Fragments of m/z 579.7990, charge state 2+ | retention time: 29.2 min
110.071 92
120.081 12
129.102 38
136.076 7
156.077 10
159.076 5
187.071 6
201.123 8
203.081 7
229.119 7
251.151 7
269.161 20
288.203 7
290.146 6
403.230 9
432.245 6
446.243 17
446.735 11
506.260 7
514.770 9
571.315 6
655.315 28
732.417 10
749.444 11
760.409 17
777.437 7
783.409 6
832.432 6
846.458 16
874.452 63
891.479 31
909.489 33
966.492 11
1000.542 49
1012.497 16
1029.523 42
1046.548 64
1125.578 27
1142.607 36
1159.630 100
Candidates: {"VEFKHDDRL": "confident"}
Calculated monoisotopic mass: 1157.5829 Da; Cleavages seen: 5 of 8; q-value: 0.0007; Protein's organism: Homo sapiens; Measured neutral mass: 1157.583 Da
Peak annotations:
y2	288.203
y3	403.230
y5	655.315
y6	783.409
b2	229.119
a2	201.123
immonium H	110.071
immonium F	120.081

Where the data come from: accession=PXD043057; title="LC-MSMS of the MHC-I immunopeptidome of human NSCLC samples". The material is from Homo sapiens. Conditions of this sample: material: lung tumor tissue; clinical group: non-small cell lung carcinoma; extract: MHC class I immunoprecipitation (W6/32), eluted peptides. There was no protease digestion in this experiment. Acquisition instrument: orbitrap.